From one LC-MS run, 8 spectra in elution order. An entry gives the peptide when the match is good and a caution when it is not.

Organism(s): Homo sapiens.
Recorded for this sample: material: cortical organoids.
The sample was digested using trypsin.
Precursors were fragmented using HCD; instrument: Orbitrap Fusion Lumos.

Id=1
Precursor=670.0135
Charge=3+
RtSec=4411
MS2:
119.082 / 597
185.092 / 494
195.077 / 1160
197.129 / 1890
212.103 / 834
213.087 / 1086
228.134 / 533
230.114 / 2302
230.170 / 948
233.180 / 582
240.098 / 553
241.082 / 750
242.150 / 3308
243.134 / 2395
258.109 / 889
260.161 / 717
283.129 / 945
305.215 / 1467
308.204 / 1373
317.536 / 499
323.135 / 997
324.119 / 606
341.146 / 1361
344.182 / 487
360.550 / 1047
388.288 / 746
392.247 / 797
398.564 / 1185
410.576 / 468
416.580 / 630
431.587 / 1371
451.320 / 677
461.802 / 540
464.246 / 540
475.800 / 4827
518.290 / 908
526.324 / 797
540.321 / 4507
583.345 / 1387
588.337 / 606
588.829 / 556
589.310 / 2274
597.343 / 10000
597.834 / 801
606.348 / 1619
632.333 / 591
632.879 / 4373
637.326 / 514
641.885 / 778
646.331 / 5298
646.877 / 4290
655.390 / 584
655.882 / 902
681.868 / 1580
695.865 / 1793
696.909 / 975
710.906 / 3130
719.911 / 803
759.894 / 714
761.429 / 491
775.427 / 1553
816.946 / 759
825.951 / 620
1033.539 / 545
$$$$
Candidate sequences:
  (tmtpro)-SGS(ph)K(tmtpro)ENVQETQI | strong, 90%
  (tmtpro)-S(ph)GSK(tmtpro)ENVQETQI | very weak, 10%
Same sequence; the site is what is uncertain.
Precursor mass error: +0.8 ppm
Fragment annotation for the first candidate: 212.103 = internal TQ-H2O, 228.134 = internal VQ, 230.114 = internal TQ, 240.098 = internal QE-H2O, 242.150 = y2-H2O, 243.134 = y2-NH3, 258.109 = internal QE, 260.161 = y2, 305.215 = tag ion, 344.182 = y3-NH3, 392.247 = b1, 475.800 = b4-H3PO4++, 518.290 = b3-H3PO4, 540.321 = b5-H3PO4++, 589.310 = b5++, 597.343 = b6-H3PO4++, 637.326 = b6-H2O++, 646.331 = b6++, 646.877 = b7-H3PO4++, 695.865 = b7++, 710.906 = b8-H3PO4++, 759.894 = b8++, 775.427 = b9-H3PO4++, 825.951 = b10-H3PO4++

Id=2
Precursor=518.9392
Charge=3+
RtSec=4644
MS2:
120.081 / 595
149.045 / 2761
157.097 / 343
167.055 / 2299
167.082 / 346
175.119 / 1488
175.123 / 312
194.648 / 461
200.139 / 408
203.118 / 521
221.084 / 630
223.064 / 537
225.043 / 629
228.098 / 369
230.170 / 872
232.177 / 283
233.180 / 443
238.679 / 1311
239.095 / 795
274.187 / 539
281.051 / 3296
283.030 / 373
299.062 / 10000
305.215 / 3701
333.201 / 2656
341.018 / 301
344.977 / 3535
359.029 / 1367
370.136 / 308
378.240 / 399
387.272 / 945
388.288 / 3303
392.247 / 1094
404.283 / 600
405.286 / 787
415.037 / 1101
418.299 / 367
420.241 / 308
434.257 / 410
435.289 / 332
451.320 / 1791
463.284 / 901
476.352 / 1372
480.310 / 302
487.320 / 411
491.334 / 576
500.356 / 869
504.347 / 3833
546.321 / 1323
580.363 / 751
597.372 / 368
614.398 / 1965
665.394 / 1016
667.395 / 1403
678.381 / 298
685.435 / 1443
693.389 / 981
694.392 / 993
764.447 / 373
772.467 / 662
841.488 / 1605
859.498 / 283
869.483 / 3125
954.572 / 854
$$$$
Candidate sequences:
  (tmtpro)-SAT(ph)FPSEK(tmtpro) | strong, 90%
Precursor mass error: -1.9 ppm
Fragment annotation: 120.081 = F immonium, 305.215 = tag ion, 392.247 = b1, 435.289 = a2, 451.320 = y1, 463.284 = b2, 546.321 = b3-H3PO4, 580.363 = y2, 667.395 = y3, 693.389 = b4-H3PO4, 764.447 = y4

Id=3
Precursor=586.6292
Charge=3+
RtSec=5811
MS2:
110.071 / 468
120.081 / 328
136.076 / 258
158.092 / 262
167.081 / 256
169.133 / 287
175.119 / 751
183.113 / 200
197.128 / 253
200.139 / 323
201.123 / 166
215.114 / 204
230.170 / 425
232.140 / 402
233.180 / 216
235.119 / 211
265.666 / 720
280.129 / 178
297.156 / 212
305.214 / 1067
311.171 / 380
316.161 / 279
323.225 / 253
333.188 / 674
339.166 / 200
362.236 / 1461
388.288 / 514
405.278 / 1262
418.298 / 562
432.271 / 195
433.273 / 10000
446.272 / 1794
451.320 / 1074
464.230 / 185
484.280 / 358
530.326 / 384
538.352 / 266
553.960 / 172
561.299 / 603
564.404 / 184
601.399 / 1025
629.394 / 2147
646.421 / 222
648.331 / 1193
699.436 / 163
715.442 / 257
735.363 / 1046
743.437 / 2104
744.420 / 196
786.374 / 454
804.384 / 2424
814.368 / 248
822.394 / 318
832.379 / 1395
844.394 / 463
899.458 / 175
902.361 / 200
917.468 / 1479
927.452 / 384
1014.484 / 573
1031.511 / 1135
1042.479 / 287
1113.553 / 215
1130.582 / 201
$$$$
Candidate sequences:
  (tmtpro)-GAPVNIS(ph)SSDLTGR | strong, 95%
Precursor mass error: -1.3 ppm
Fragment annotation: 158.092 = y1-NH3, 169.133 = internal PV-CO, 175.119 = y1, 197.128 = internal PV, 215.114 = y2-NH3, 232.140 = y2, 305.214 = tag ion, 311.171 = internal PVN, 316.161 = y3-NH3, 333.188 = y3, 362.236 = b1, 405.278 = a2, 433.273 = b2, 446.272 = y4, 530.326 = b3, 561.299 = y5, 601.399 = a4, 629.394 = b4, 648.331 = y6, 715.442 = a5, 735.363 = y7, 743.437 = b5, 804.384 = y8-H3PO4, 902.361 = y8, 917.468 = y9-H3PO4, 1031.511 = y10-H3PO4, 1130.582 = y11-H3PO4

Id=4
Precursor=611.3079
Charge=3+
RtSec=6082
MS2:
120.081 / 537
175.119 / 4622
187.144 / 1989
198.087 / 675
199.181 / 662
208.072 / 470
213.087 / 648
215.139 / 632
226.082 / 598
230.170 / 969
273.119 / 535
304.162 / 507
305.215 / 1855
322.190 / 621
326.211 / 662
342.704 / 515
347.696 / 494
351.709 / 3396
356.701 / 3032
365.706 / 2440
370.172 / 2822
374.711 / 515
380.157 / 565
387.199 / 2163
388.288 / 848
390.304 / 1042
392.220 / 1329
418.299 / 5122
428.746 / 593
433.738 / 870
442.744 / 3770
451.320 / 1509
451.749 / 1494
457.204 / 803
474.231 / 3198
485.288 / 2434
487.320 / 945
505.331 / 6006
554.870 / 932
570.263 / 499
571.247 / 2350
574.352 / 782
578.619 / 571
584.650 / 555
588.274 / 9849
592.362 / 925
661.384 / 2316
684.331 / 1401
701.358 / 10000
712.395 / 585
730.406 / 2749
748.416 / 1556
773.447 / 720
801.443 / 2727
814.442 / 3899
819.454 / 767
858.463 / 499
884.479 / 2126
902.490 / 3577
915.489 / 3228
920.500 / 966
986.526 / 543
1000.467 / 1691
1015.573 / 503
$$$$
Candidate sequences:
  (tmtpro)-LSSS(ph)SATLLNSPDR | weak, 55%
  (tmtpro)-LSSSS(ph)ATLLNSPDR | weak, 40%
Same sequence; the site is what is uncertain.
Fragment annotation for the first candidate: 175.119 = y1, 187.144 = internal TL-CO, 213.087 = internal PD, 215.139 = internal TL, 273.119 = y2-NH3, 305.215 = tag ion, 370.172 = y3-NH3, 387.199 = y3, 390.304 = a1, 418.299 = b1, 457.204 = y4-NH3, 474.231 = y4, 487.320 = b2-H2O, 505.331 = b2, 570.263 = y5-H2O, 571.247 = y5-NH3, 574.352 = b3-H2O, 588.274 = y5, 592.362 = b3, 661.384 = b4-H3PO4, 684.331 = y6-NH3, 701.358 = y6, 748.416 = b5-H3PO4, 814.442 = y7, 819.454 = b6-H3PO4, 915.489 = y8, 920.500 = b7-H3PO4, 986.526 = y9, 1000.467 = b7-H2O

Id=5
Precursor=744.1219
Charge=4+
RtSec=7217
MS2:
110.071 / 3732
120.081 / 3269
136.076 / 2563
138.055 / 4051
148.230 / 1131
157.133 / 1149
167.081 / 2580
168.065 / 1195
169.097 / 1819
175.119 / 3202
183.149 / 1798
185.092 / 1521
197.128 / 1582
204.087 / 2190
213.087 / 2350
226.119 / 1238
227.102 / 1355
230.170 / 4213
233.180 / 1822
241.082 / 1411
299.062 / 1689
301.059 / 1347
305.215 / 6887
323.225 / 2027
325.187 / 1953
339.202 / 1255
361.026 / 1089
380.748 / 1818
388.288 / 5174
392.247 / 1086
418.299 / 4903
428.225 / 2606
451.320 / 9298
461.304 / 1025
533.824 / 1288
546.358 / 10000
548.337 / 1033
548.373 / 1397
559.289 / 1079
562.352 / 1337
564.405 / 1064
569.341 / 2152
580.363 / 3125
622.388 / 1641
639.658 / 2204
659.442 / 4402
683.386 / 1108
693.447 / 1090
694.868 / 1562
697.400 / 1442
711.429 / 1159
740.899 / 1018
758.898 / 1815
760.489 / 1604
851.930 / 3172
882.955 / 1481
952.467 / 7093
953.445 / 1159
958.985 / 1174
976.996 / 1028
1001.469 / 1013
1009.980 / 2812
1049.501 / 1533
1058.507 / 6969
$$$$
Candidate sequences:
  (tmtpro)-LQITPDSNGEQFSSLIQREPSS(ph)R | weak, 60%
  (tmtpro)-LQITPDSNGEQFSSLIQREPS(ph)SR | very weak, 30%
Same sequence; the site is what is uncertain.
Fragment annotation for the first candidate: 120.081 = F immonium, 175.119 = y1, 305.215 = tag ion, 418.299 = b1, 428.225 = y4-H3PO4, 546.358 = b2, 659.442 = b3, 694.868 = y12-H3PO4++, 758.898 = y13-H3PO4++, 760.489 = b4, 851.930 = y15-H3PO4++, 952.467 = y17-H3PO4++, 1009.980 = y18-H3PO4++, 1058.507 = y19-H3PO4++

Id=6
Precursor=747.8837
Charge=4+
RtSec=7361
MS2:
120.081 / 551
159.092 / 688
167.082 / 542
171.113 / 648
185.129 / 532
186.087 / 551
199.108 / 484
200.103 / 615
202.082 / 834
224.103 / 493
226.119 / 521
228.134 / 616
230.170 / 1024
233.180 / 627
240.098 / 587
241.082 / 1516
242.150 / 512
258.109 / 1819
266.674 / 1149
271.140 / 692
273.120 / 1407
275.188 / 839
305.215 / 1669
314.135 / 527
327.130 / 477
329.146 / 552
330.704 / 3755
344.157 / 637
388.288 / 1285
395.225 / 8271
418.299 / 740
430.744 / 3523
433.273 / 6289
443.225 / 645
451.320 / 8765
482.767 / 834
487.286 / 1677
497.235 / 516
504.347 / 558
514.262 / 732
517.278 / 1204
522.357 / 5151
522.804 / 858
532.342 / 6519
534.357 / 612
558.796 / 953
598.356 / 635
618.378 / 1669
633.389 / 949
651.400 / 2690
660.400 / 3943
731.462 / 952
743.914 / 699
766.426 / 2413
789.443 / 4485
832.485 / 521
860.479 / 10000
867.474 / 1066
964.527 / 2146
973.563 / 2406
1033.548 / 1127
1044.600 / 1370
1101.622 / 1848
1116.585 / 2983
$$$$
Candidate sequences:
  (tmtpro)-QVQEAIAGISNAAQATS(ph)PTDEAK(tmtpro) | very strong, 98%
Precursor mass error: -1.4 ppm
Fragment annotation: 171.113 = internal GI, 185.129 = internal AI, 186.087 = internal NA, 199.108 = internal PT, 200.103 = internal AQ, 202.082 = internal SN, 228.134 = internal VQ, 240.098 = internal QE-H2O, 242.150 = internal IAG, 258.109 = internal QE, 271.140 = internal AAQ, 273.120 = internal SNA, 305.215 = tag ion, 314.135 = internal PTD, 329.146 = internal QEA, 344.157 = internal SNAA, 433.273 = b1, 451.320 = y1, 482.767 = y6++, 504.347 = a2, 517.278 = y7-H3PO4++, 522.357 = y2, 532.342 = b2, 633.389 = y3-H2O, 651.400 = y3, 660.400 = b3, 766.426 = y4, 789.443 = b4, 832.485 = a5, 860.479 = b5, 867.474 = y5, 964.527 = y6, 973.563 = b6, 1033.548 = y7-H3PO4, 1044.600 = b7, 1101.622 = b8

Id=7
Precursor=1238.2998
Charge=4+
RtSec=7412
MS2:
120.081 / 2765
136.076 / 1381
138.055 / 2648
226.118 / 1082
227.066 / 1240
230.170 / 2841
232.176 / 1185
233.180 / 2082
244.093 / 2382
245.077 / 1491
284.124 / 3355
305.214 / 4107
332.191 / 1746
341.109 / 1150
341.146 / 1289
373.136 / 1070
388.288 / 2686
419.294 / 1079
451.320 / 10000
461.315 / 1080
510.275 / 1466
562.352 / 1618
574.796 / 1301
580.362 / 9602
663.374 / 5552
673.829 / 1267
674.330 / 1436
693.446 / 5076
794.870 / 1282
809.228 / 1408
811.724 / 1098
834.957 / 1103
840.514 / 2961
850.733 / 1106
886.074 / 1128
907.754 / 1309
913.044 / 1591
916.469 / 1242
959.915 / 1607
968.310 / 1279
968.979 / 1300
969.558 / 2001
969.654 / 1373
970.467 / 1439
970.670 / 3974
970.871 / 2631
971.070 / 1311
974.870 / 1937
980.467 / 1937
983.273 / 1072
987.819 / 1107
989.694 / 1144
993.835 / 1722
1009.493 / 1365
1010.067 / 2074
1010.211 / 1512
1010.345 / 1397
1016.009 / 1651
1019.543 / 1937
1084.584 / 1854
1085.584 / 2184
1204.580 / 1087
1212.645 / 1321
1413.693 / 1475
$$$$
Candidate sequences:
  (tmtpro)-RSDVQEES(ph)EGS(ph)DTDDNK(tmtpro)DSAAFEDNEVQDEFLEK(tmtpro) | very weak, 25%
  (tmtpro)-RSDVQEES(ph)EGSDTDDNK(tmtpro)DS(ph)AAFEDNEVQDEFLEK(tmtpro) | very weak, 25%
  (tmtpro)-RSDVQEES(ph)EGSDT(ph)DDNK(tmtpro)DSAAFEDNEVQDEFLEK(tmtpro) | very weak, 20%
  (tmtpro)-RSDVQEESEGS(ph)DTDDNK(tmtpro)DS(ph)AAFEDNEVQDEFLEK(tmtpro) | very weak, 5%
  something unlisted | very weak, 25%
Same sequence; the site is what is uncertain.
Fragment annotation for the first candidate: 120.081 = F immonium, 305.214 = tag ion, 332.191 = b3++, 373.136 = internal QDE, 451.320 = y1, 461.315 = b1, 510.275 = b6++, 562.352 = y2-H2O, 574.796 = b7++, 580.362 = y2, 663.374 = b3, 673.829 = b9-H3PO4++, 674.330 = b9-H3PO4++ M+1, 693.446 = y3, 840.514 = y4, 969.558 = y5, 1019.543 = b6, 1084.584 = y6, 1085.584 = y6 M+1, 1212.645 = y7

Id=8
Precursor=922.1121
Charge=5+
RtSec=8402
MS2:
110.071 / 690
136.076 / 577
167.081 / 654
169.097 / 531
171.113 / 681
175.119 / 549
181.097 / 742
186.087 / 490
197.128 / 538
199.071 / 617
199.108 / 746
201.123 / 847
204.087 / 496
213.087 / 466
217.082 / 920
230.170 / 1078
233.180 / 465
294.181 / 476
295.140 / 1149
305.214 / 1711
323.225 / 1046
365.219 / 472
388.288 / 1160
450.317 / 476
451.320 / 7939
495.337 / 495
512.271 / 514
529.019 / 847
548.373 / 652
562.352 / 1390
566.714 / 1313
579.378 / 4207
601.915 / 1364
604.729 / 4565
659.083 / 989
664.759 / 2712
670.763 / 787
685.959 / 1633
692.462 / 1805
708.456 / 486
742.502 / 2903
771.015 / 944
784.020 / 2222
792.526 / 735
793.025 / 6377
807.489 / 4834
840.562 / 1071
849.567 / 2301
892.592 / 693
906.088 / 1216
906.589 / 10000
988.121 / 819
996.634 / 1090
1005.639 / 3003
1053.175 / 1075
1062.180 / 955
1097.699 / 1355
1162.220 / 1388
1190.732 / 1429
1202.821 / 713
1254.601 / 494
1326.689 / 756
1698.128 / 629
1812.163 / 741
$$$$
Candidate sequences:
  (tmtpro)-RK(tmtpro)PVLPALTINPTIAEGPS(ph)PTSEGASEANLVDLQK(tmtpro) | weak, 50%
  (tmtpro)-RK(tmtpro)PVLPALTINPTIAEGPSPTSEGAS(ph)EANLVDLQK(tmtpro) | very weak, 15%
  (tmtpro)-RK(tmtpro)PVLPALTINPTIAEGPSPTS(ph)EGASEANLVDLQK(tmtpro) | very weak, 15%
  (tmtpro)-RK(tmtpro)PVLPALTINPTIAEGPSPT(ph)SEGASEANLVDLQK(tmtpro) | very weak, 10%
Same sequence; the site is what is uncertain.
Fragment annotation for the first candidate: 169.097 = internal PA, 171.113 = internal PT-CO, 181.097 = internal PT-H2O, 186.087 = internal AN, 197.128 = internal PV, 199.071 = internal SE-H2O, 199.108 = internal PT, 217.082 = internal SE, 305.214 = tag ion, 451.320 = y1, 495.337 = b8+++, 512.271 = internal PTIAE, 529.019 = b9+++, 562.352 = y2-NH3, 566.714 = b10+++, 579.378 = y2, 601.915 = b5++, 604.729 = b11+++, 670.763 = b13+++, 685.959 = b7++, 692.462 = y3, 708.456 = b14+++, 742.502 = b8++, 784.020 = b9-H2O++, 793.025 = b9++, 807.489 = y4, 840.562 = b10-H2O++, 849.567 = b10++, 906.589 = b11++, 996.634 = b13-H2O++, 1005.639 = b13++, 1053.175 = b14-H2O++, 1062.180 = b14++, 1097.699 = b15++, 1162.220 = b16++, 1190.732 = b17++, 1202.821 = b5, 1698.128 = b10, 1812.163 = b11